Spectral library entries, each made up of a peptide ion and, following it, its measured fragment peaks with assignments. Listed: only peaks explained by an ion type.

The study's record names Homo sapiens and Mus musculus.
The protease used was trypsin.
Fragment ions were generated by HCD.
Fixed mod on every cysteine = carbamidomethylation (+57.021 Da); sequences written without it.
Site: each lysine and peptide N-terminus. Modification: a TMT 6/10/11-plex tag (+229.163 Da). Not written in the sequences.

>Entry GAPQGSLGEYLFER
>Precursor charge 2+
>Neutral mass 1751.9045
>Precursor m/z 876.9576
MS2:
120.080:124 (imm F)
136.075:222 (imm Y)
158.092:125 (y1-NH3)
175.118:873 (y1)
226.118:200 (internal PQ)
230.169:896 (intact tag)
249.125:87 (internal FE-CO)
259.196:165 (a1)
277.118:88 (internal FE)
286.150:86 (y2-H2O)
287.135:155 (y2-NH3)
287.191:765 (b1)
300.156:104 (internal LGE)
304.161:676 (y2)
330.233:1000 (a2)
350.134:125 (internal GEY)
358.228:872 (b2)
434.205:136 (y3-NH3)
583.337:160 (b4)
640.363:100 (b5)
709.385:92 (b6-H2O)
727.384:395 (b6)
840.477:81 (b7)
868.447:146 (prec-NH3(2+))
897.505:89 (b8)
913.439:132 (y7)
1026.539:286 (b9)
1170.582:109 (y10)
1171.579:260 (b10-H2O)
1189.589:110 (b10)
1395.681:218 (y12)
ID confidence: very strong

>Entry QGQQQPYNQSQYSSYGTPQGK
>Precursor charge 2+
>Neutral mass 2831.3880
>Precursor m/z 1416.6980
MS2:
230.170:380 (intact tag)
330.232:134 (a1)
358.229:227 (b1)
376.275:136 (y1)
415.252:87 (b2)
433.297:419 (y2)
515.318:71 (a3)
543.312:242 (b3)
643.369:88 (a4)
658.408:1000 (y4)
671.367:325 (b4)
771.430:230 (a5)
799.425:702 (b5)
816.480:173 (y6)
1066.568:103 (y8)
1153.594:89 (y9)
ID confidence: very strong

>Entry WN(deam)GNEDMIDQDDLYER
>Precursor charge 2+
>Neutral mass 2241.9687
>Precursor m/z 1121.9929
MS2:
136.075:83 (imm Y)
175.118:304 (y1)
230.169:1000 (intact tag)
388.254:157 (a1)
416.248:280 (b1)
467.221:86 (y3)
474.147:80 (internal DQDD)
531.275:940 (b2)
580.306:425 (y4)
695.332:300 (y5)
938.418:402 (y7)
946.406:199 (b6)
1077.449:112 (b7)
1297.566:214 (y10)
1305.555:90 (b9)
1712.704:365 (y14)
ID confidence: very strong